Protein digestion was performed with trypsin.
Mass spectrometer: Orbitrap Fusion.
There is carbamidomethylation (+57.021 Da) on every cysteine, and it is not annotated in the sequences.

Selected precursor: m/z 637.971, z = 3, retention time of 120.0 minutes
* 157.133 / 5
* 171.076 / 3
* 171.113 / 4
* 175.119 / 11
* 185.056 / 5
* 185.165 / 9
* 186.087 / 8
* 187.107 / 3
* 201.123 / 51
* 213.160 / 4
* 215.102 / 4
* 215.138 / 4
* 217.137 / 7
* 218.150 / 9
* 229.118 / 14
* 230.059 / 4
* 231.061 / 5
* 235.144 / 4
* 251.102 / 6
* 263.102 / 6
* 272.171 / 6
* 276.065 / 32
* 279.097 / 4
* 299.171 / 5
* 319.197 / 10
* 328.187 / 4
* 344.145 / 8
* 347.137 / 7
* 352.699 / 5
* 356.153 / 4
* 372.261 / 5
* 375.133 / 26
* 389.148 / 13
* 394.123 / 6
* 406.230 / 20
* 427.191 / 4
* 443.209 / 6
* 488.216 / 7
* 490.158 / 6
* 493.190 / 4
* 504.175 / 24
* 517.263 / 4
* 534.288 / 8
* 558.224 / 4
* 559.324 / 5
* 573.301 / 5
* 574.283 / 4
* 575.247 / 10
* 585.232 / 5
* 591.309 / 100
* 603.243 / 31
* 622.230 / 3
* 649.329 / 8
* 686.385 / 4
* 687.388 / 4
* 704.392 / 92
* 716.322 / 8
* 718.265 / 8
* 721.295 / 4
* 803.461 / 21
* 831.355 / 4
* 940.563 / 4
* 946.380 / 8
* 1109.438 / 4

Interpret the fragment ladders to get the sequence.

The 3+ precursor at m/z 637.971 corresponds to a neutral mass of 1910.891 Da.

y ions read from the C-terminal end; the starting point is water plus a proton (19.018):
y2 218.150: +199.132 = a gap that fits A + K (order open)
y3 319.197: +101.047 = T
y4 406.230: +87.033 = S
y5 534.288: +128.058 = Q
y6 591.309: +57.021 = G
y7 704.392: +113.083 = L/I
y8 803.461: +99.069 = V
Last y ion to MH+: 1108.44 = residues not identified by this step

Beginning at a proton (1.007), read the b ions from the N-terminus:
b2 229.118: +228.111 = a gap that fits D + L/I, or E + V, or M + P (order open)
b3 389.148: +160.030 = C(+57.02)
b4 504.175: +115.027 = D
b5 603.243: +99.068 = V
b6 716.322: +113.079 = L/I
b7 831.355: +115.033 = D
b8 946.380: +115.025 = D
b9 1109.438: +163.058 = Y

What the steps support is [228.111]CDVLDDYVLGQST[199.132]; they leave the rest open. L = Leu or Ile.

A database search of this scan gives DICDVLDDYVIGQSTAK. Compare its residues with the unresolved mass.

DI weighs 228.111, for the gap of 228.111.
AK weighs 199.132, for the gap of 199.132.
Its calculated mass is 1910.893 Da, and the precursor gives 1910.891.

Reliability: almost certain, 99%
Matched peaks: y2 at 218.150, y3 at 319.197, y4 at 406.230, y5 at 534.288, y6 at 591.309, y7 at 704.392, y7^2 at 352.699, y8 at 803.461, b2 at 229.118, b3 at 389.148, b4 at 504.175, b5 at 603.243, b6 at 716.322, b7 at 831.355, b8 at 946.380, b9 at 1109.438, y5-NH3 at 517.263, y6-H2O at 573.301, y6-NH3 at 574.283, y7-H2O at 686.385, b5-H2O at 585.232, a2 at 201.123, a5 at 575.247, internal IG at 171.113, internal VL-CO at 185.165, internal GQ at 186.087, internal DV-CO at 187.107, internal VL at 213.160, internal DV at 215.102, internal DD at 231.061, internal DY-CO at 251.102, internal CD at 276.065, internal DY at 279.097, internal IGQ at 299.171, internal DVL at 328.187, internal LDD at 344.145, internal CDV at 375.133, internal DDY at 394.123, internal DVLD at 443.209, internal ICDV at 488.216, internal DDYV at 493.190